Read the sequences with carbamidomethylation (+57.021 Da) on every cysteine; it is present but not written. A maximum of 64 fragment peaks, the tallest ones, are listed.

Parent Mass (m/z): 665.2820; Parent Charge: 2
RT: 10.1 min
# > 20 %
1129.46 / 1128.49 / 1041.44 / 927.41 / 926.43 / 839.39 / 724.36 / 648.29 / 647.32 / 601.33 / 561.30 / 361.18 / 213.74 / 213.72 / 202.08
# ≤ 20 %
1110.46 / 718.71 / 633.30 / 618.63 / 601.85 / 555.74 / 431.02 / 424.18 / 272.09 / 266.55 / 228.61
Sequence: SNSDSDYK[Lactyl]GER, probability 90%
Molecular formula: C52H80N16O25; Theoretical neutral mass: 1328.5481 Da; Mass error: +1.0 ppm; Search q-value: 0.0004; Protein's organism: Homo sapiens
Identified fragments: 202.08: b(2), 272.09: b(3)-NH3, 361.18: y(3), 555.74: y(9)-H2O 2+, 561.30: y(4), 724.36: y(5), 839.39: y(6), 926.43: y(7), 1041.44: y(8), 1110.46: y(9)-H2O, 1128.49: y(9)

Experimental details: Source organism: Homo sapiens. HepG2 cell lysates were digested in solution with trypsin. Peptides were enriched with pan anti-Kla or pan anti-Kac antibody beads in NETN buffer, eluted with 0.1% TFA, and analysed label-free on a Q Exactive HF. Sample details: strain: HepG2; material: cells; health: hepatoblastoma; genotype: SIRT1 knockout; extract: lysine lactylation peptide enrichment (pan anti-Kla). Digest: trypsin. The fragmentation method was HCD, and the measurements were made on Q Exactive HF.